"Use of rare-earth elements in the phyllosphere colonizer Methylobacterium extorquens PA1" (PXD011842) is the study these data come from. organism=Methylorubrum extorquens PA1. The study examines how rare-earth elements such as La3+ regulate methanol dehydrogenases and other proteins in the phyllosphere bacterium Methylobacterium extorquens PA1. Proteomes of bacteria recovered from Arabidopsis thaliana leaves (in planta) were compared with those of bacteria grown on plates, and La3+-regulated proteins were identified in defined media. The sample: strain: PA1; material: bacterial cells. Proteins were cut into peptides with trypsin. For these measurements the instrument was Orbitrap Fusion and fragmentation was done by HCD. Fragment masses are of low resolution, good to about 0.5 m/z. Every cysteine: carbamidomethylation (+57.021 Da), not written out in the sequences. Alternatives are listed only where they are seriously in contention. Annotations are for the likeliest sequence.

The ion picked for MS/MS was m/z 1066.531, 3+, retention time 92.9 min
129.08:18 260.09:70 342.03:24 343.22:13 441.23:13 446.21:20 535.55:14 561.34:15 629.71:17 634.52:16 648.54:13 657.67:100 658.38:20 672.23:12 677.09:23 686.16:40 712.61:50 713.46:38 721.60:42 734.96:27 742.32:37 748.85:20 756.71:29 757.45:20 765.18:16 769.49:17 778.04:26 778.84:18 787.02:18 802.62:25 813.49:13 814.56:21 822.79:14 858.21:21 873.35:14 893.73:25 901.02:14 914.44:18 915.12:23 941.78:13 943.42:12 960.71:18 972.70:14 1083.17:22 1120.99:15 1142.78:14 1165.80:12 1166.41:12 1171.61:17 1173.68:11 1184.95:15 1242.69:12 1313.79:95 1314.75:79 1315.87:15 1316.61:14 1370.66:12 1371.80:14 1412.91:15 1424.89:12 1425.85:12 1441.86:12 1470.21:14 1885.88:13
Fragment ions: 260.09: y2, 446.21: y4, 561.34: y5, 657.67: y12++, 686.16: b11++, 721.60: y13++, 742.32: b12++, 756.71: b7, 778.04: b13++ or y14-H2O++, 787.02: y14++, 802.62: y7, 813.49: b14++ or y15-H2O++, 822.79: y15++, 858.21: y16++, 893.73: b8, 914.44: y17++, 943.42: b16++, 972.70: y9, 1242.69: b10, 1313.79: y12, 1370.66: b11, 1424.89: y13-NH3, 1425.85: y13-NH3 13C, 1441.86: y13
Potential peptides:
1) LNDAGVWHYWQIAAMQPEDVAKLDADLK | 99%
Modified residues: none
Molecular formula: C145H217N37O43S
Theoretical neutral mass: 3196.5652 Da
Matched intensity: 47%
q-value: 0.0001
Protein: Small ribosomal subunit protein uS2 (rpsB, A9W4G3)
Location: 305-332
Neutral mass: 3196.571 Da